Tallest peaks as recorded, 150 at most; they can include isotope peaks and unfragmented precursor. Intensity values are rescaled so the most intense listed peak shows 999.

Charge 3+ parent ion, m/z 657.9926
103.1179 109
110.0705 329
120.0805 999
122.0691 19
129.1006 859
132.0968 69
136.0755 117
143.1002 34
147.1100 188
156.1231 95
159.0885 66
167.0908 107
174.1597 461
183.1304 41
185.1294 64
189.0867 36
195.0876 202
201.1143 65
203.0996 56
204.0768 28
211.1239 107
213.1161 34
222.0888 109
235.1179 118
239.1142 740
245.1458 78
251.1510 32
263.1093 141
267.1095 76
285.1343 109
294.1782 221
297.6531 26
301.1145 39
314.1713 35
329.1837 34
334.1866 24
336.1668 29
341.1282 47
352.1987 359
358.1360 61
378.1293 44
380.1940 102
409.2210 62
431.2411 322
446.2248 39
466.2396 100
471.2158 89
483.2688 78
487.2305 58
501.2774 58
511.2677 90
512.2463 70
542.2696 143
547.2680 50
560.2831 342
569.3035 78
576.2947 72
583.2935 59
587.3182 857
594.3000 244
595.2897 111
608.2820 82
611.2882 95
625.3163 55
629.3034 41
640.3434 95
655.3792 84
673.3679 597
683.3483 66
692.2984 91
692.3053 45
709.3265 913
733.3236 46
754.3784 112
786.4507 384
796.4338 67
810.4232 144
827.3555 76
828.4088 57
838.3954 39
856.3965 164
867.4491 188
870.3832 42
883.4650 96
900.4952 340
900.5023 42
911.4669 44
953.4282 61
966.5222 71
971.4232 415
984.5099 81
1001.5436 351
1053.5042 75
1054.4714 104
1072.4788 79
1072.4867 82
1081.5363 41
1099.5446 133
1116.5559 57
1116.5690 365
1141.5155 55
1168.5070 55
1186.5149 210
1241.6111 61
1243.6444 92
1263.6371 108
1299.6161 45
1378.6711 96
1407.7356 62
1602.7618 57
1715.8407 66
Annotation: 294.1782 [y2]; 431.2411 [y3]; 560.2831 [y4]; 673.3679 [y5]; 786.4507 [y6]; 900.4952 [y7]; 1001.5436 [y8]; 501.2774 [y8^2]; 1116.5690 [y9]; 1263.6371 [y10]; 1378.6711 [y11]; 239.1142 [b2]; 352.1987 [b3]; 409.2210 [b4]; 466.2396 [b5]; 594.3000 [b6]; 297.6531 [b6^2]; 709.3265 [b7]; 856.3965 [b8]; 971.4232 [b9]; 1072.4788 [b10]; 1186.5149 [b11]; 542.2696 [y4-H2O]; 883.4650 [y7-NH3]; 984.5099 [y8-NH3]; 1099.5446 [y9-NH3]; 1602.7618 [y14-H2O]; 1715.8407 [y15-H2O]; 334.1866 [b3-H2O]; 576.2947 [b6-H2O]; 692.2984 [b7-NH3]; 1168.5070 [b11-H2O]; 251.1510 [int(HL)]; 267.1095 [int(EH)]; 285.1343 [int(HF)]; 301.1145 [int(GQD)]; 329.1837 [int(TNL)]; 358.1360 [int(GGQD)]; 378.1293 [int(DFD)]; 380.1940 [int(LEH)]; 110.0705 [immonium H]; 120.0805 [immonium F]
Plausible peptides:
  THLGGQDFDTNLLEHFK, probability 99%
Modified residues: none | Mass error: +3.7 ppm | Backbone bonds with an ion: 14 of 16 | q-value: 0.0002 | Residues the ladder does not order: T1-H2, F16-K17

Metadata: Digest: trypsin.